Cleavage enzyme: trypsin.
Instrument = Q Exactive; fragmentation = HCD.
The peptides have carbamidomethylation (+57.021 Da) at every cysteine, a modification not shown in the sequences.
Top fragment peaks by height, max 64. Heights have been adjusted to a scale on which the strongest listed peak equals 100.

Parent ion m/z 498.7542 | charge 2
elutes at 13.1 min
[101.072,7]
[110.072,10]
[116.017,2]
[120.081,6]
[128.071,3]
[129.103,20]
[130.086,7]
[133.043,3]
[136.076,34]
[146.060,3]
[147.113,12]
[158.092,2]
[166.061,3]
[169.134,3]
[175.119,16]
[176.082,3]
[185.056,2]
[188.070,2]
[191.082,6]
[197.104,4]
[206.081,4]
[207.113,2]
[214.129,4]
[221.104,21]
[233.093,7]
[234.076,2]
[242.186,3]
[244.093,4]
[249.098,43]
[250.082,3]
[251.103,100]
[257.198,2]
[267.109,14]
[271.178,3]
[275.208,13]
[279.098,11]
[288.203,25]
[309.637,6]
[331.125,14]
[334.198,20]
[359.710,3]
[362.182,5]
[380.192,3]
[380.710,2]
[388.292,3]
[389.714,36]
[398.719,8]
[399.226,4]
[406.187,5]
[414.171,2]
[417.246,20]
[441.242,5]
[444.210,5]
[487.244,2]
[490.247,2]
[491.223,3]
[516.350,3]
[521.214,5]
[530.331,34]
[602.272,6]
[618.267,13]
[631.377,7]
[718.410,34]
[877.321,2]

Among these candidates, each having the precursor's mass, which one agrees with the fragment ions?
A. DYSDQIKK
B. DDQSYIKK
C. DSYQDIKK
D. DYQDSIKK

Answer: A (DYSDQIKK).

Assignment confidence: confident
Annotated peaks: {"101.072": "immonium Q", "129.103": "y1-H2O+", "130.086": "y1-NH3+", "136.076": "immonium Y", "147.113": "y1+", "251.103": "a2+", "257.198": "y2-H2O+", "275.208": "y2+", "279.098": "b2+", "331.125": "int. SDQ", "359.710": "y6++", "388.292": "y3+", "441.242": "y7++", "444.210": "int. SDQI", "516.350": "y4+", "631.377": "y5+", "718.410": "y6+"}